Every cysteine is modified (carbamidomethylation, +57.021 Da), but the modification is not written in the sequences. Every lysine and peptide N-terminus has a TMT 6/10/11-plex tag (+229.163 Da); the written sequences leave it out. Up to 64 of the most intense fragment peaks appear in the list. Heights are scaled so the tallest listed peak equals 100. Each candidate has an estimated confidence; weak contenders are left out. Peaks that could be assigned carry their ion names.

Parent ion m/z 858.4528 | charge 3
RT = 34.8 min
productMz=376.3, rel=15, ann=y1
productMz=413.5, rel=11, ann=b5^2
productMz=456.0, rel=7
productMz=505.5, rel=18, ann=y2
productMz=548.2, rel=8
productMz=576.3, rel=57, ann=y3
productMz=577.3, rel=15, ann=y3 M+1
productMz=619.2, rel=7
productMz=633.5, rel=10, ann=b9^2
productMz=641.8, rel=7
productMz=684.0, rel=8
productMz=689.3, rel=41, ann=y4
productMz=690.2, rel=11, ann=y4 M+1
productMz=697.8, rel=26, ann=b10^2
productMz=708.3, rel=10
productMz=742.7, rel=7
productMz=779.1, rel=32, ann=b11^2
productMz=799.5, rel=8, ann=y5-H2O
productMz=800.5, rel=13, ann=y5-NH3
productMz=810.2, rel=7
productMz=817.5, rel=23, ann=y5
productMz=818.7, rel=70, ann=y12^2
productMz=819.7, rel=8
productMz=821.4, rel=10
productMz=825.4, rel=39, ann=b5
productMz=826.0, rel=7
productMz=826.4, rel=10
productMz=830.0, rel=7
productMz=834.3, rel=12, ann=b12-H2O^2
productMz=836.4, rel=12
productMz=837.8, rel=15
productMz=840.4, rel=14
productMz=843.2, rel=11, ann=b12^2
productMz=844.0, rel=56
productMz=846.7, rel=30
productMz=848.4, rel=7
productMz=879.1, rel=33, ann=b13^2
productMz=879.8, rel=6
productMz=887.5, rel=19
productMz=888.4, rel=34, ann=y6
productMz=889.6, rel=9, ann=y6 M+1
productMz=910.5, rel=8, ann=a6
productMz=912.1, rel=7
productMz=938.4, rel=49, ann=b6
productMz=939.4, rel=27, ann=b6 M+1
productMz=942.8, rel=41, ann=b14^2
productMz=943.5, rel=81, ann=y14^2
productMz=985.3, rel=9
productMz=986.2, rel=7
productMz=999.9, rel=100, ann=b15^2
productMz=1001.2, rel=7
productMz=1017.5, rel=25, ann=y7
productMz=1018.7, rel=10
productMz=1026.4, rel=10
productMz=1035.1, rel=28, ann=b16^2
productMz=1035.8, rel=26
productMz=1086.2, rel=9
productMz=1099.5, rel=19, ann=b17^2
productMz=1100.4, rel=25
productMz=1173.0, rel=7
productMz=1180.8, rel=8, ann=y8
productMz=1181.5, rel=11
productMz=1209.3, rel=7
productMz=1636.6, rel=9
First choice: MTPEHLPTEQYEAQLAEK
Conf.: confident, 99%
Mods: only the fixed ones; Elemental formula: C108[13C]8H183N25[15N]2O36S; Precursor mass error: +4.5 ppm; Explained intensity: 68%; Bonds covered: 12 of 17

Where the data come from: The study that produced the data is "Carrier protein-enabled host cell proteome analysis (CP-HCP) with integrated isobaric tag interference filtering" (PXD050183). Species of origin: Escherichia coli. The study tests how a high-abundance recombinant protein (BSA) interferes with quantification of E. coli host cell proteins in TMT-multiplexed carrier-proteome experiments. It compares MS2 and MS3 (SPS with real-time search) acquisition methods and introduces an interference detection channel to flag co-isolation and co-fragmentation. Experimental condition: strain: DH5-alpha; material: cell lysate digest; medium: LB broth. Protein cleavage by trypsin. MS/MS on Orbitrap Fusion, fragmentation by CID. MS2 resolution: low (0.5 m/z tolerance).